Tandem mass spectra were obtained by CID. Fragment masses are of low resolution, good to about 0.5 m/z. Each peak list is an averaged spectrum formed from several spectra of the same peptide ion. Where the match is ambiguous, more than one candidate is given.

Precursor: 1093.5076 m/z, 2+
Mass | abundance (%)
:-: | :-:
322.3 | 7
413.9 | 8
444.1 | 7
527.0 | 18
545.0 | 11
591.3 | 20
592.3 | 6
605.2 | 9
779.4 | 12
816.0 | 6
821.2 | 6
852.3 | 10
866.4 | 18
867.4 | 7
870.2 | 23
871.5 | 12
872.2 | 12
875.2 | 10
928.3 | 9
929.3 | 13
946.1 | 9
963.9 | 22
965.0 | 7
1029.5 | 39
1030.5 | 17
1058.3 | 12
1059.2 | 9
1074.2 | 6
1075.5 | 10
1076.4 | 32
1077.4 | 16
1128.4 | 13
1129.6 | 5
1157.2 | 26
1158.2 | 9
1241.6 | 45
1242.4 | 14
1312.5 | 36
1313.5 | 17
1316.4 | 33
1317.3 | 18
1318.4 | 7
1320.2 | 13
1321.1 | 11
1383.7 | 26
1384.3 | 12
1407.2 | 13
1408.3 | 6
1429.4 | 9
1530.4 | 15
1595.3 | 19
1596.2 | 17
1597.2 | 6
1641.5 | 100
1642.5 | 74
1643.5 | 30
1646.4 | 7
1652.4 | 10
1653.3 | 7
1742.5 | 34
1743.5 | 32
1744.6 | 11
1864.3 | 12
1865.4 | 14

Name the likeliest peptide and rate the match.
VC(+57.02)AITPDIGMVYSGMGPDFR (99%)

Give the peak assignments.
444.1: b4+
527.0: b5-H2O+
545.0: b5+
591.3: y5+
592.3: y5+ M+1
779.4: y7+
821.2: y15++
852.3: b8-H2O+
866.4: y8+
867.4: y8+ M+1
870.2: b8+
872.2: y16++
928.3: y17++
963.9: y18++
1029.5: y9+
1030.5: y9+ M+1
1058.3: b10+
1059.2: b10+ M+1
1128.4: y10+
1129.6: y10+ M+1
1157.2: b11+
1158.2: b11+ M+1
1316.4: y12+
1317.3: y12+ M+1
1320.2: b12+
1321.1: b12+ M+1
1429.4: y13+
1595.3: b15+
1596.2: b15+ M+1
1641.5: y15+
1642.5: y15+ M+1
1652.4: b16+
1653.3: b16+ M+1
1742.5: y16+
1743.5: y16+ M+1

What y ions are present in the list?
y5, y7, y8, y9, y10, y12, y13, y15, y16, y17 and y18.

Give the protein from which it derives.
Probable proteasome subunit alpha type-2 (pre8, O94579), residues 64 to 83.